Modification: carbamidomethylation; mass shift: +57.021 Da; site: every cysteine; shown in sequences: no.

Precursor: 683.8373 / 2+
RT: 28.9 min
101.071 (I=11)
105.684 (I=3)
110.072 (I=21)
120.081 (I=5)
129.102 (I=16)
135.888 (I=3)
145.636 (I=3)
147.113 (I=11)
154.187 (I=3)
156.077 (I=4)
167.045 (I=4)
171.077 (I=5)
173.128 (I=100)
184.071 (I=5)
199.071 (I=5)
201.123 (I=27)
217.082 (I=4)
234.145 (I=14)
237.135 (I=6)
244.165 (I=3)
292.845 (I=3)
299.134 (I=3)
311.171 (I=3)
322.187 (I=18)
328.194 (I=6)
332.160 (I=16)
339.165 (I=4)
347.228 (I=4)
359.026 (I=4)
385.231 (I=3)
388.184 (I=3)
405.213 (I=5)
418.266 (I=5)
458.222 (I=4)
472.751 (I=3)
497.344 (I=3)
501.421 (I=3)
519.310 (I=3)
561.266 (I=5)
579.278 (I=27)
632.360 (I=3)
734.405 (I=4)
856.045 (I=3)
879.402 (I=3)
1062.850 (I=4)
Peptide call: TVESESSQTALSK (almost certain, 99%)
Mods: none | Theoretical neutral mass: 1365.6624 Da | Precursor error: -1.7 ppm | Explained intensity: 52% | Backbone bonds with an ion: 7 of 12 | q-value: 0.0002 | From protein: Elongation factor 2 (EFT1, P32324) | Protein's organism: Saccharomyces cerevisiae | Cleavage: one end was not made by the enzyme
What each peak is:
101.071 (I=11) = immonium Q
105.684 (I=3) = ?
110.072 (I=21) = ?
120.081 (I=5) = ?
129.102 (I=16) = y1-H2O+
135.888 (I=3) = ?
145.636 (I=3) = ?
147.113 (I=11) = y1+
154.187 (I=3) = ?
156.077 (I=4) = ?
167.045 (I=4) = ?
171.077 (I=5) = ?
173.128 (I=100) = a2+
184.071 (I=5) = ?
199.071 (I=5) = internal ES-H2O
201.123 (I=27) = b2+
217.082 (I=4) = internal ES
234.145 (I=14) = y2+
237.135 (I=6) = ?
244.165 (I=3) = ?
292.845 (I=3) = ?
299.134 (I=3) = ?
311.171 (I=3) = ?
322.187 (I=18) = ?
328.194 (I=6) = ?
332.160 (I=16) = ?
339.165 (I=4) = ?
347.228 (I=4) = y3+
359.026 (I=4) = ?
385.231 (I=3) = ?
388.184 (I=3) = internal SQTA
405.213 (I=5) = ?
418.266 (I=5) = y4+
458.222 (I=4) = ?
472.751 (I=3) = ?
497.344 (I=3) = ?
501.421 (I=3) = ?
519.310 (I=3) = y5+
561.266 (I=5) = ?
579.278 (I=27) = ?
632.360 (I=3) = ?
734.405 (I=4) = y7+
856.045 (I=3) = ?
879.402 (I=3) = ?
1062.850 (I=4) = ?

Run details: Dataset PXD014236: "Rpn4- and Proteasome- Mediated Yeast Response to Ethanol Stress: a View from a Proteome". Organism of origin: Saccharomyces cerevisiae. Sample details: medium: YPD. The peptides come from proteins digested with trypsin. The data come from Q Exactive HF.